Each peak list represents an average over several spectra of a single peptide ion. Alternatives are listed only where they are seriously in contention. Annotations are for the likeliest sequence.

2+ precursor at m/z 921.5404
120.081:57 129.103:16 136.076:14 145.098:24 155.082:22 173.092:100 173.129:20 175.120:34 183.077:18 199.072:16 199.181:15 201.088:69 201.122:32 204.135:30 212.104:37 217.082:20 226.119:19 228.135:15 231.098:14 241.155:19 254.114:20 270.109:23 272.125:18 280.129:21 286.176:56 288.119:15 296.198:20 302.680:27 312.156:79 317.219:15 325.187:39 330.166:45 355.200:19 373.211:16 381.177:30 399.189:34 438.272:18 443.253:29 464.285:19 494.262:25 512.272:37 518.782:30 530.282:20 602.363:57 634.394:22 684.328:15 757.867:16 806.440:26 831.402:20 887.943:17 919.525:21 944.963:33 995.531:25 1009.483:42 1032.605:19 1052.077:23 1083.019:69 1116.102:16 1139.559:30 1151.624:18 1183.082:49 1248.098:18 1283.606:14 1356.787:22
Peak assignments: 204.14 y2, 317.22 y3, 464.29 y4, 634.39 y6, 806.44 y8, 919.53 y9, 1032.61 y10, 1356.79 y13, 173.09 b2, 286.18 b3, 129.10 y1-H2O, 155.08 b2-H2O, 145.10 a2, 325.19 internal-PNI, 438.27 internal-PNII, 120.08 Imm-F
Proposed sequence: TAILSPNIILGDGIFIGK
Posterior probability: 0.98
Modifications: none
Chemical formula: C86H144N20O24
Monoisotopic mass: 1841.0662 Da
Intensity explained: 28%
Backbone bonds with an ion: 10 of 17
Order not fixed by the main ion series: T1-A2, L4-S5, P6-I8, G11-D12, G13-I14, G17-K18

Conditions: organism=Escherichia coli. The fragments were produced by HCD.